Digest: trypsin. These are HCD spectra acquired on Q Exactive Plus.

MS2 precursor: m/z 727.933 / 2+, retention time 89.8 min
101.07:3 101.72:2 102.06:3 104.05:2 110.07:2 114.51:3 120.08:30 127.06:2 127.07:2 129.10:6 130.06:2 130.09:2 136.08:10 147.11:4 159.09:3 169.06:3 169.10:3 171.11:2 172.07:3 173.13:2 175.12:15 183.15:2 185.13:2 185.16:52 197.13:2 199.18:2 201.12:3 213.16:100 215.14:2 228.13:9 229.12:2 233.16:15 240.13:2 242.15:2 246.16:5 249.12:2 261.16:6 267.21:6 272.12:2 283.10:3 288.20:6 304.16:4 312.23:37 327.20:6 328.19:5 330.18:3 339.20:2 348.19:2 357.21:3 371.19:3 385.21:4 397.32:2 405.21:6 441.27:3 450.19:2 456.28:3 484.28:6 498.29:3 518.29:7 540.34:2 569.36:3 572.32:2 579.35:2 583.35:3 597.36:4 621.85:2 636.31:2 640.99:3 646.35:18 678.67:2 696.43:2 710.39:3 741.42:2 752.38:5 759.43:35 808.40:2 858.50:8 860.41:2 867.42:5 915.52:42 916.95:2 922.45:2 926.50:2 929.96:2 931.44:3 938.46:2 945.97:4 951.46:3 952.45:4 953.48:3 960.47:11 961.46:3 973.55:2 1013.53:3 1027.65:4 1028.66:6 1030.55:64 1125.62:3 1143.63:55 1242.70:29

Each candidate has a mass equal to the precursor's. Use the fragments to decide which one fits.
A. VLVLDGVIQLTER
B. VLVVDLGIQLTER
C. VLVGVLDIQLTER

Answer: A
Count the b and y ions that match: 18 for A, 13 for B and 13 for C.

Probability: 99%
Assignments: {"Imm-Q": 101.07, "Imm-E": 102.06, "y1+": 175.12, "a2+": 185.16, "int LT-H2O": 197.13, "int LD-CO": 201.12, "b2+": 213.16, "int LT": 215.14, "int LD": 229.12, "int IQ": 242.15, "int DGV": 272.12, "y2+": 304.16, "b3+": 312.23, "int VLD": 328.19, "int VLDG": 385.21, "y3+": 405.21, "int LVLD": 441.27, "int IQLT": 456.28, "y4+": 518.29, "b5+": 540.34, "a6+": 569.36, "y10++": 572.32, "b6-H2O+": 579.35, "b6+": 597.36, "y11++": 621.85, "y5+": 646.35, "b7+": 696.43, "y6-H2O+": 741.42, "y6+": 759.43, "y7+": 858.50, "y8+": 915.52, "y9-NH3+": 1013.53, "y9+": 1030.55, "y10-H2O+": 1125.62, "y10+": 1143.63, "y11+": 1242.70}